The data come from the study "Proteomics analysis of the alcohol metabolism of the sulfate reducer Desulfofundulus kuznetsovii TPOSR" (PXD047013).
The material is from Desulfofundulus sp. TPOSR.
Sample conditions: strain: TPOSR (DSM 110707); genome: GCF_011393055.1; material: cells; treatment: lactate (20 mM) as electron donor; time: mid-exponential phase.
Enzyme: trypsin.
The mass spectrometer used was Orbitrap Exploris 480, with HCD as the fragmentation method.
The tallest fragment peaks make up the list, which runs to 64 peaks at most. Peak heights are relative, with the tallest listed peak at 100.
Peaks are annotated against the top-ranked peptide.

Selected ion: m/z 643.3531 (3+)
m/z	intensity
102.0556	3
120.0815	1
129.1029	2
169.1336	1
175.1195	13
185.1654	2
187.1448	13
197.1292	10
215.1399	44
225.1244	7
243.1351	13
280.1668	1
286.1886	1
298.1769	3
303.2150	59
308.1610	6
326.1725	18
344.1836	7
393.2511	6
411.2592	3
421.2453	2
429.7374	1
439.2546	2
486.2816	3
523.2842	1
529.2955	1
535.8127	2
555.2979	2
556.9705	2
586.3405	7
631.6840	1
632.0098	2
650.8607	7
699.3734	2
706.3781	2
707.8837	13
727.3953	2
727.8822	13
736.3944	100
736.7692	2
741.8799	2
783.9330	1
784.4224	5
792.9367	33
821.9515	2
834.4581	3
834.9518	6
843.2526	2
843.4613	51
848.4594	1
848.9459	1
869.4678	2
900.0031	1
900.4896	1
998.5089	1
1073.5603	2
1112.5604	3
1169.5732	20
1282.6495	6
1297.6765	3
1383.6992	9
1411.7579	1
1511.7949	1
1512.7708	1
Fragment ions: y1 (175.1195); y2 (303.2150); y4 (555.2979); y6 2+ (429.7374); y7 2+ (486.2816); y8 2+ (535.8127); y9 2+ (586.3405); y10 2+ (650.8607); y11 2+ (707.8837); y12 2+ (736.3944); y13 2+ (792.9367); y14 2+ (843.4613); y15 2+ (900.0031); b2 (243.1351); b3 (344.1836); y2-NH3 (286.1886); y11-NH3 2+ (699.3734); y12-H2O 2+ (727.3953); y12-NH3 2+ (727.8822); y13-H2O 2+ (783.9330); y13-NH3 2+ (784.4224); y14-H2O 2+ (834.4581); y14-NH3 2+ (834.9518); b2-H2O (225.1244); b3-H2O (326.1725); b4-H2O (439.2546); a1 (102.0556); a2 (215.1399); immonium F (120.0815)
Peptide matches:
1. ELTLGNETVLFRHDKR, 99%
Molecular formula: C84H138N26O26
Calculated monoisotopic mass: 1927.0276 Da
Precursor error: +5.1 ppm
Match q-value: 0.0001
Protein: CO-methylating acetyl-CoA synthase corrinoid iron-sulfur protein large subunit (SAMN02745219_00979, A0A1M6DNA6)
Location: 72-87
Neutral mass: 1927.037 Da